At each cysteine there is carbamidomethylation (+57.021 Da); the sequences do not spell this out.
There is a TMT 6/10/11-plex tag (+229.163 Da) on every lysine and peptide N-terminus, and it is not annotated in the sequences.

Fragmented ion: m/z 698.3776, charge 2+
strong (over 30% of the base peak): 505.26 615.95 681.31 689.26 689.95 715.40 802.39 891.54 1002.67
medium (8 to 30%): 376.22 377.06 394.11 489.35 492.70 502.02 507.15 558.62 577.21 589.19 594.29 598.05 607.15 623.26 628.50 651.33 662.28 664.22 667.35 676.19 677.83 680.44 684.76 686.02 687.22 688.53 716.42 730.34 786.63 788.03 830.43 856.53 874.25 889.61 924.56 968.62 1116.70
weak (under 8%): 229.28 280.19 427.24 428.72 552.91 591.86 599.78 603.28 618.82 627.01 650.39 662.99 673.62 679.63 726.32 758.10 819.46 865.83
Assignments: 280.19 = y2 +NF, 394.11 = y3 +N, 507.15 = y4 +L, 594.29 = y5 +S, 681.31 = y6 +S, 891.54 = y8 +PI, 505.26 = b2 +FQ, 715.40 = b4 +PI, 802.39 = b5 +S, 889.61 = b6 +S, 1002.67 = b7 +L, 1116.70 = b8 +N, 376.22 = y3-H2O, 489.35 = y4-H2O, 577.21 = y5-NH3, 664.22 = y6-NH3, 689.26 = parent-H2O^2, 716.42 = b4 M+1
Peptide matches:
1. FQPISSLNNF | confident
Modified residues: only the fixed ones; Calculated monoisotopic mass: 1394.7397 Da; Cleavages seen: 6 of 9; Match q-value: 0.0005; Protein match: Replication protein A subunit (PAPYR_1678, A0ABQ8UX76); Residues: 1470-1479; Precursor neutral mass: 1394.741 Da; Specificity: one end was not made by the enzyme; Order taken from the database: F1-Q2, P3-I4, N9-F10

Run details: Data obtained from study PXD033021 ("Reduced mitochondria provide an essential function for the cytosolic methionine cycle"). The sample was taken from Paratrimastix pyriformis. Recorded for this sample: material: cells; tmt channels: differential centrifugation subcellular fractions (LOPIT). For digestion, trypsin was used. The instrument in this experiment was Orbitrap Fusion; ions were fragmented by CID. The fragment scans are low resolution (about ±0.5 m/z).